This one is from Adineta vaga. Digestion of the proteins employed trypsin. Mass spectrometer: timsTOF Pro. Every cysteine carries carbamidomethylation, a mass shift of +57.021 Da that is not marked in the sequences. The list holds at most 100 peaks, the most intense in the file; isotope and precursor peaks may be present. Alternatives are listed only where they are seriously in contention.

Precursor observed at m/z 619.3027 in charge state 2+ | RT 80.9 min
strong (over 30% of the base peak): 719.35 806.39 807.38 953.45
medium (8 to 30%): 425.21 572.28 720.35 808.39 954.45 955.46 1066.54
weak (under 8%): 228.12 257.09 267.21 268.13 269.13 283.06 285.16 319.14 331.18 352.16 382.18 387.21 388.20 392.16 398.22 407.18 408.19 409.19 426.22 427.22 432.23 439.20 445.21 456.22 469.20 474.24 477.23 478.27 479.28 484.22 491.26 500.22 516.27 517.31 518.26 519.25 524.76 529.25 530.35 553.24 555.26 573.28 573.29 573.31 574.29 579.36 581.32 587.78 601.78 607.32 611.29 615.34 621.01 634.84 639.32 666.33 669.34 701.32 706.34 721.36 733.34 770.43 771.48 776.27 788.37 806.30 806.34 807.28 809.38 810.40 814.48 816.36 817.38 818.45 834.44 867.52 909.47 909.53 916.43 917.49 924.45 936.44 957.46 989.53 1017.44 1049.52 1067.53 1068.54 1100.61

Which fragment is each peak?
425.21 y3; 572.28 y4; 719.35 y5; 806.39 y6; 953.45 y7; 477.23 y7(2+); 1066.54 y8; 285.16 b3; 432.23 b4; 666.33 b6; 408.19 y3-NH3; 555.26 y4-NH3; 788.37 y6-H2O; 936.44 y7-NH3; 1049.52 y8-NH3; 524.76 y8-H2O(2+); 268.13 b3-NH3; 382.18 internal FSF; 529.25 internal FSFF; 426.22 y3 iso1; 720.35 y5 iso1; 721.36 y5 iso2; 807.38 y6 iso1; 808.39 y6 iso2; 954.45 y7 iso1; 955.46 y7 iso2; 1067.53 y8 iso1; 1068.54 y8 iso2

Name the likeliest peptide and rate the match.
GNLFSFFSYR [secure]

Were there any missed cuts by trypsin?
There are none.

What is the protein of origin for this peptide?
Peptidase M16C associated domain-containing protein (EDS130_LOCUS10609, A0A814AUR1, Adineta ricciae), residues 287 to 296; number of other genes with the same peptide: 10.

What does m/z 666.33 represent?
It is b6 at m/z 666.33: the first 6 residues (GNLFSF), charge 1+.